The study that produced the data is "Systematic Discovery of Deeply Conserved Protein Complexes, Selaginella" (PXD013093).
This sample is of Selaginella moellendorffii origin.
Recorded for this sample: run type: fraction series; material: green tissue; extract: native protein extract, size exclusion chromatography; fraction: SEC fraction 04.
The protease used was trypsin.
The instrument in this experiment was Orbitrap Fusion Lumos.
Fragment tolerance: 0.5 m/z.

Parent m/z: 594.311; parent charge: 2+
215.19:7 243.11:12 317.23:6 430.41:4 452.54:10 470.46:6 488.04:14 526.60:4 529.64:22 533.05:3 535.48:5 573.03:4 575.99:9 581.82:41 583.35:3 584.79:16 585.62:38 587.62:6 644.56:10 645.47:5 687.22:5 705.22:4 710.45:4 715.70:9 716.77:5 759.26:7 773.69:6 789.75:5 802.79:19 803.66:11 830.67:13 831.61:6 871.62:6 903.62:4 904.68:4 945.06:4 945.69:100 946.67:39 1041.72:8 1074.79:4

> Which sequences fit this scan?
  LEDGEDVIGIK, 0.99

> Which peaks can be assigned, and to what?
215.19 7 a2
243.11 12 n/a
317.23 6 n/a
430.41 4 y4
452.54 10 n/a
470.46 6 n/a
488.04 14 n/a
526.60 4 n/a
529.64 22 y5
533.05 3 n/a
535.48 5 n/a
573.03 4 n/a
575.99 9 n/a
581.82 41 n/a
583.35 3 n/a
584.79 16 n/a
585.62 38 p-H2O^2
587.62 6 n/a
644.56 10 y6
645.47 5 y6 iso1
687.22 5 n/a
705.22 4 n/a
710.45 4 n/a
715.70 9 n/a
716.77 5 n/a
759.26 7 n/a
773.69 6 y7
789.75 5 n/a
802.79 19 n/a
803.66 11 n/a
830.67 13 y8
831.61 6 y8 iso1
871.62 6 b8
903.62 4 n/a
904.68 4 n/a
945.06 4 n/a
945.69 100 y9
946.67 39 y9 iso1
1041.72 8 b10
1074.79 4 y10